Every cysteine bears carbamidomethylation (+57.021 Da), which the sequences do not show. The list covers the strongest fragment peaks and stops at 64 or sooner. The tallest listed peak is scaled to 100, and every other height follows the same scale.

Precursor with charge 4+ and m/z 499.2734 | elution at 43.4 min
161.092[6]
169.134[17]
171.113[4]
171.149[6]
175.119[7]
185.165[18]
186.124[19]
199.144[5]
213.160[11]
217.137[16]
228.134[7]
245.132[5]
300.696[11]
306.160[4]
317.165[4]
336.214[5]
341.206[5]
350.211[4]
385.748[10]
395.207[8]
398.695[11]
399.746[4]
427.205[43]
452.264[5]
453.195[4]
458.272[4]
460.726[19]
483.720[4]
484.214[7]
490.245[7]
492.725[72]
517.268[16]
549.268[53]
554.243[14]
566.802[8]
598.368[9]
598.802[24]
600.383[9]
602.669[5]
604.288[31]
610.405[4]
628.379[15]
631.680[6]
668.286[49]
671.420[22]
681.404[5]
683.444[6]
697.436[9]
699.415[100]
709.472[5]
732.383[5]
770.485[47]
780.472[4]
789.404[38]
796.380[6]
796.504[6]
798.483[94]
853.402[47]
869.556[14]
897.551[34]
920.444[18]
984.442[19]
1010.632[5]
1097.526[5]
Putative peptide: TSLRGLAVVLMGKNTM[Oxidation]MR
Reliability: 80%
Also possible: TSLRGLAVVLMGKNTMM[Oxidation]R, probability 15%
Species: Drosophila melanogaster
Precursor neutral mass: 1993.064 Da
Peak identities (first sequence):
* 175.119 = y1
* 306.160 = y2
* 453.195 = y3
* 554.243 = y4
* 668.286 = y5
* 796.380 = y6
* 398.695 = y6 2+
* 853.402 = y7
* 427.205 = y7 2+
* 984.442 = y8
* 492.725 = y8 2+
* 1097.526 = y9
* 549.268 = y9 2+
* 598.802 = y10 2+
* 602.669 = y16 3+
* 631.680 = y17 3+
* 458.272 = b4
* 628.379 = b6
* 699.415 = b7
* 350.211 = b7 2+
* 798.483 = b8
* 399.746 = b8 2+
* 897.551 = b9
* 1010.632 = b10
* 490.245 = y4-CH4SO
* 604.288 = y5-CH4SO
* 732.383 = y6-CH4SO
* 789.404 = y7-CH4SO
* 395.207 = y7-CH4SO 2+
* 920.444 = y8-CH4SO
* 460.726 = y8-CH4SO 2+
* 483.720 = y8-H2O 2+
* 484.214 = y8-NH3 2+
* 517.268 = y9-CH4SO 2+
* 566.802 = y10-CH4SO 2+
* 681.404 = b7-H2O
* 341.206 = b7-H2O 2+
* 780.472 = b8-H2O
* 161.092 = a2
* 600.383 = a6
* 671.420 = a7
* 770.485 = a8
* 869.556 = a9
* 171.113 = internal GL
* 171.149 = internal VV-CO
* 185.165 = internal VL-CO
* 186.124 = internal GK
* 199.144 = internal VV
* 213.160 = internal VL
* 217.137 = internal LM-CO
* 245.132 = internal LM
* 317.165 = internal MGK

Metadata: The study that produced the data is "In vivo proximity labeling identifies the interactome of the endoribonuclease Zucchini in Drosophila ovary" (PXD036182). Source species: Drosophila melanogaster. TurboID proximity labeling in Drosophila ovaries was used to map the proximal proteome of the piRNA biogenesis endoribonuclease Zucchini (Zuc). Biotinylated peptides from ovaries expressing Zuc-TurboID were compared with a control TurboID construct, here a nuclear export signal (NES) TurboID. Conditions of this sample: material: ovary; genotype: transgenic Zucchini-TurboID; treatment: bait: Zucchini-TurboID; extract: streptavidin-enriched biotinylated peptides. Protein digestion was performed with trypsin. Measured on Orbitrap Eclipse (HCD).